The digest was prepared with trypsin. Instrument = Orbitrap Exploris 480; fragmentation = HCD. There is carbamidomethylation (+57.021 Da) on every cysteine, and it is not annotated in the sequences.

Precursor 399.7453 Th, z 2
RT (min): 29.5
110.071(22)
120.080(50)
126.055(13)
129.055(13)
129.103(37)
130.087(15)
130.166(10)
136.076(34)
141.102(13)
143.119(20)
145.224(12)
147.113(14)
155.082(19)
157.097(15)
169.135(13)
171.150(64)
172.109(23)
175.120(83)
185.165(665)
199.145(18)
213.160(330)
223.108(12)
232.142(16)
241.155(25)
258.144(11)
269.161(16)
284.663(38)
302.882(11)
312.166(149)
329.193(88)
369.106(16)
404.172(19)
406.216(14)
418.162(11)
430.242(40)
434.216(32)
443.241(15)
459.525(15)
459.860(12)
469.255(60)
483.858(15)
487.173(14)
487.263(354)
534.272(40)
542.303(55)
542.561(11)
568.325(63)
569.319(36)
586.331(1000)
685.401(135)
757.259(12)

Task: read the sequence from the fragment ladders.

Precursor m/z = 399.7453, charge = 2+, neutral mass = 797.476 Da.

y series, read from the C-terminus, beginning at water plus a proton (19.018):
y1 175.120: +156.102 = R
y2 232.142: +57.022 = G
y3 329.193: +97.051 = P
y4 430.242: +101.049 = T
y5 487.263: +57.021 = G
y6 586.331: +99.068 = V
y7 685.401: +99.070 = V
From the final y ion to the full peptide (MH+): 113.08 = L/I

The matched peptide is IVVGTPGR, calculated mass 797.476 Da. Telling L from I takes more than these masses.

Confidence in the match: 99%
Explained peaks: VG-28 internal 129.103, PG internal 155.082, VG internal 157.097, VV-28 internal 171.150, y1 175.120, a2 185.165, VV internal 199.145, b2 213.160, y2 232.142, VGT internal 258.144, y6-18^2+ 284.663, y3-17 312.166, y3 329.193, y4 430.242, y5-18 469.255, y5 487.263, y6-18 568.325, y6 586.331, y7 685.401